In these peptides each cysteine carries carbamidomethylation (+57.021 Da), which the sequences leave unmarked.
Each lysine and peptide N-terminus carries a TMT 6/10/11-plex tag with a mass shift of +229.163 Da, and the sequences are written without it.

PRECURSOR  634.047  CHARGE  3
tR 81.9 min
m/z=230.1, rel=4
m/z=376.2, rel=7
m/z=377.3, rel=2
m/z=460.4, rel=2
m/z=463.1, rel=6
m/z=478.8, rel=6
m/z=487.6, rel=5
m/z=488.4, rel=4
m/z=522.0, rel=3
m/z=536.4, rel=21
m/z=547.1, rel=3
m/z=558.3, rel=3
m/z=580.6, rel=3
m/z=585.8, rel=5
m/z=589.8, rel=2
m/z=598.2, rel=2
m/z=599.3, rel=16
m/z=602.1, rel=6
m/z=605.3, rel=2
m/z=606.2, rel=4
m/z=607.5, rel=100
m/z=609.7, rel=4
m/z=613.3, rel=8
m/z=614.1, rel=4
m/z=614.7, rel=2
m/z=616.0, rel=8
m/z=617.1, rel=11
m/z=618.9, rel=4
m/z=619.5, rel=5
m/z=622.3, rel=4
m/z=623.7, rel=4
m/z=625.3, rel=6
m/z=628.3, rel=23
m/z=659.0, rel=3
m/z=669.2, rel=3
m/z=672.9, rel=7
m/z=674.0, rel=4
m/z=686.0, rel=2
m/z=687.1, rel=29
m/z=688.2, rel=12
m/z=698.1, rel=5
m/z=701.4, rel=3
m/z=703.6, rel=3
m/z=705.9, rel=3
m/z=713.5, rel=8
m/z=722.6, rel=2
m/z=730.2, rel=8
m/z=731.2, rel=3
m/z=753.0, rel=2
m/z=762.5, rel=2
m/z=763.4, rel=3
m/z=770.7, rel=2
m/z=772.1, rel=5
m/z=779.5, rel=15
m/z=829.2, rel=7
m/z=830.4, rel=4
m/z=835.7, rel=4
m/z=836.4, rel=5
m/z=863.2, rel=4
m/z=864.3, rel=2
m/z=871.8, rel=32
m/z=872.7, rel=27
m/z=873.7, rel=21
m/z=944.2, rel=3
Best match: LNTEIRDVGPLSK (99%)
PTMs: only the fixed ones
Calculated monoisotopic mass: 1899.1195 Da
Cleavages seen: 7 of 12
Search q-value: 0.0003
Measured neutral mass: 1899.119 Da
Stretches of unproven order: N2-E4, I5-R6, G9-L11
Interpreted peaks: 376.2 [y1] | 463.1 [y2] | 730.2 [y5] | 829.2 [y6] | 944.2 [y7] | 607.5 [y9(2+)] | 779.5 [y12(2+)] | 687.1 [b4] | 536.4 [b7(2+)] | 669.2 [b4-H2O] | 377.3 [y1 M+1] | 688.2 [b4 M+1] | 731.2 [y5 M+1]

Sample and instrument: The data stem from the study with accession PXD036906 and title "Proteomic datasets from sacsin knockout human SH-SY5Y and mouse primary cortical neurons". Origin (species): Mus musculus. The proteins were cleaved with trypsin. Spectra were acquired by CID fragmentation. Fragment m/z values are accurate only to about 0.5.